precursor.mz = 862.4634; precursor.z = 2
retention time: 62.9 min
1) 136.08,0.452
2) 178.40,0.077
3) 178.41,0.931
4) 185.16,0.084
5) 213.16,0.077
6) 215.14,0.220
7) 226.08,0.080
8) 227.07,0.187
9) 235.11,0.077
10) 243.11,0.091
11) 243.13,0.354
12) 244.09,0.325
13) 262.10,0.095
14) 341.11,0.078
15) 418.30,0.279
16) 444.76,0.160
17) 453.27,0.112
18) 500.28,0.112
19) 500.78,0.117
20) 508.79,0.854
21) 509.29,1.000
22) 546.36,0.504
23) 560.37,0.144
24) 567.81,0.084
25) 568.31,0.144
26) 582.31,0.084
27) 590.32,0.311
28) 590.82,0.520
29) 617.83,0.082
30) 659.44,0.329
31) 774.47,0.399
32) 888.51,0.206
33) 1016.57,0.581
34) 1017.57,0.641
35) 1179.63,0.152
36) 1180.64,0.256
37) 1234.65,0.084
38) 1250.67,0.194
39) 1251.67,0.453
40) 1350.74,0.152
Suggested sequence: [+304.2071]-LQLDNQYAVLEN
Estimated confidence: 0.99
PTMs: a TMTpro tag on the N-terminus
Molecular formula: C70[13C]7H123N17[15N]2O25
Error: +0.5 ppm
Matched intensity: 38%
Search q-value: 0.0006
Protein match: Protein CDV3 homolog (CDV3, Q9UKY7)
Residues: 238-249
Neutral mass: 1722.912 Da
Cleavage: one end was not made by the enzyme
Stretches of unproven order: V9-L10, E11-N12
Explained peaks:
1) 136.08,0.452 "imm. Y"
2) 178.40,0.077 "unassigned"
3) 178.41,0.931 "unassigned"
4) 185.16,0.084 "unassigned"
5) 213.16,0.077 "unassigned"
6) 215.14,0.220 "unassigned"
7) 226.08,0.080 "unassigned"
8) 227.07,0.187 "unassigned"
9) 235.11,0.077 "unassigned"
10) 243.11,0.091 "unassigned"
11) 243.13,0.354 "unassigned"
12) 244.09,0.325 "y2-18"
13) 262.10,0.095 "y2"
14) 341.11,0.078 "unassigned"
15) 418.30,0.279 "b1"
16) 444.76,0.160 "unassigned"
17) 453.27,0.112 "unassigned"
18) 500.28,0.112 "unassigned"
19) 500.78,0.117 "unassigned"
20) 508.79,0.854 "unassigned"
21) 509.29,1.000 "unassigned"
22) 546.36,0.504 "b2"
23) 560.37,0.144 "unassigned"
24) 567.81,0.084 "unassigned"
25) 568.31,0.144 "unassigned"
26) 582.31,0.084 "unassigned"
27) 590.32,0.311 "unassigned"
28) 590.82,0.520 "unassigned"
29) 617.83,0.082 "unassigned"
30) 659.44,0.329 "b3"
31) 774.47,0.399 "b4"
32) 888.51,0.206 "b5"
33) 1016.57,0.581 "b6"
34) 1017.57,0.641 "b6 isotope"
35) 1179.63,0.152 "b7"
36) 1180.64,0.256 "unassigned"
37) 1234.65,0.084 "unassigned"
38) 1250.67,0.194 "b8"
39) 1251.67,0.453 "unassigned"
40) 1350.74,0.152 "unassigned"

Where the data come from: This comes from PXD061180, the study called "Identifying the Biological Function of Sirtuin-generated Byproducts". The sample was sourced from Homo sapiens. Sample conditions: strain: HCT116; material: cell lysate; extract: soluble fraction after 48-58 °C heat gradient; multiplexed treatments: water control, O-acetyl-ADP-ribose, ADP-ribose, nicotinamide, NAD, AMP (1 mM each). Digest: trypsin. The instrument in this experiment was Orbitrap Fusion Lumos; ions were fragmented by HCD.